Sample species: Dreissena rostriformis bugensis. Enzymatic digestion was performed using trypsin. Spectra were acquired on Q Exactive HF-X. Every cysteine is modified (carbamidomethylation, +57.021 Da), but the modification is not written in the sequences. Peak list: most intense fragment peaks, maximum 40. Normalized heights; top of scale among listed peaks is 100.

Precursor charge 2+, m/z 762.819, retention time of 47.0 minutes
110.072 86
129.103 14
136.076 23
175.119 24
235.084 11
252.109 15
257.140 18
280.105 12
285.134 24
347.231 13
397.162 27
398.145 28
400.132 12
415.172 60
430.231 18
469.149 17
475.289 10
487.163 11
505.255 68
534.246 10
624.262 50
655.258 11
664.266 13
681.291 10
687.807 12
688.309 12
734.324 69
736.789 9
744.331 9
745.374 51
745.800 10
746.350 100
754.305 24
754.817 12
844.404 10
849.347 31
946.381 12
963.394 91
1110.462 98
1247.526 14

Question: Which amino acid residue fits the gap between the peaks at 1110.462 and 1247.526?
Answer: Observed difference: 137.064. Matching residue: histidine (H). Residue mass: 137.059.

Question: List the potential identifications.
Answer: YNHFNDGGDCGLR
P(correct): 99%

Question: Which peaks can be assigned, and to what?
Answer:
| m/z | ion |
|---|---|
| 110.072 | immonium H |
| 136.076 | immonium Y |
| 175.119 | y1 |
| 252.109 | int NH |
| 257.140 | int HF-CO |
| 285.134 | int HF |
| 397.162 | b3-H2O |
| 398.145 | b3-NH3 |
| 415.172 | b3 |
| 505.255 | y4 |
| 624.262 | y11²⁺ |
| 681.291 | y12²⁺ |
| 734.324 | y7 |
| 754.305 | precursor-NH3²⁺ |
| 849.347 | y8 |
| 963.394 | y9 |
| 1110.462 | y10 |
| 1247.526 | y11 |

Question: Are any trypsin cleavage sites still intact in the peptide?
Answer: Missed cleavages: none.